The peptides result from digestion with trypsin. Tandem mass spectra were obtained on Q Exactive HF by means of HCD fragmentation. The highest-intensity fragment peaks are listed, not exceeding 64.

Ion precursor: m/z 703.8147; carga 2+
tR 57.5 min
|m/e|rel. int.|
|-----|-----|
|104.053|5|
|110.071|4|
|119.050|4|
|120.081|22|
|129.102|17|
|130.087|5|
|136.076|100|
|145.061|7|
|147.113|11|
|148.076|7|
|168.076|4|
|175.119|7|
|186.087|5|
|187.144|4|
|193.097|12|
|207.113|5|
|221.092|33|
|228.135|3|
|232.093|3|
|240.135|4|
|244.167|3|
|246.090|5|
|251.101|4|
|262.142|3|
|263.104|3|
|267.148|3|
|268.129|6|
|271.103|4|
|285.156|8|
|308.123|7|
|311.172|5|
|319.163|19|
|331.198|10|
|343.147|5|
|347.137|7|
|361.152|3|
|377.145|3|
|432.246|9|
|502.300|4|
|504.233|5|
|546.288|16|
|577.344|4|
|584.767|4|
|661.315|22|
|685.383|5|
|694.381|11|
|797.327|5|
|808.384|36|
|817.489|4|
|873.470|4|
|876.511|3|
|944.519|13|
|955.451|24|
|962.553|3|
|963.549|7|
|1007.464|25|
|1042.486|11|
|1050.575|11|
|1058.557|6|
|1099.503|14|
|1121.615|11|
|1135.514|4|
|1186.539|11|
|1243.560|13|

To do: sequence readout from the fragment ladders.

The precursor has m/z 703.8147 and charge 2+, which gives a neutral mass of 1405.615 Da.

y fragments, read from the C-terminus, starting with one water and one proton (19.018):
y1 147.113: +128.095 = K
y2 262.142: +115.029 = D
y3 319.163: +57.021 = G
y4 432.246: +113.083 = L/I
y5 546.288: +114.042 = N
y6 661.315: +115.027 = D
y7 808.384: +147.069 = F
y8 955.451: +147.067 = F
y9 1042.486: +87.035 = S
y10 1099.503: +57.017 = G
y11 1186.539: +87.036 = S
y12 1243.560: +57.021 = G
Last y ion to whole peptide (MH+): 163.06 = Y

b ions in order from the N-terminus, measured from a proton (1.007):
b2 221.092: +220.085 = a gap that may be G + Y (this step gives no order)
b3 308.123: +87.031 = S

The matched peptide reads YGSGSFFDNLGDK and has a calculated mass of 1405.615 Da. The steps do not tell L from I, so the letters chosen there are not shown by the ladders.

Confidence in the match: confident, 99%
Peaks accounted for:
120.081  immonium F
129.102  y1-H2O
130.087  y1-NH3
136.076  immonium Y
145.061  internal GS
147.113  y1
193.097  a2
221.092  b2
228.135  internal NL
232.093  internal SGS
262.142  y2
263.104  internal FD
285.156  internal NLG
308.123  b3
319.163  y3
347.137  b4-H2O
377.145  internal FDN
432.246  y4
546.288  y5
584.767  y11-H2O++
661.315  y6
808.384  y7
955.451  y8
1042.486  y9
1099.503  y10
1186.539  y11
1243.560  y12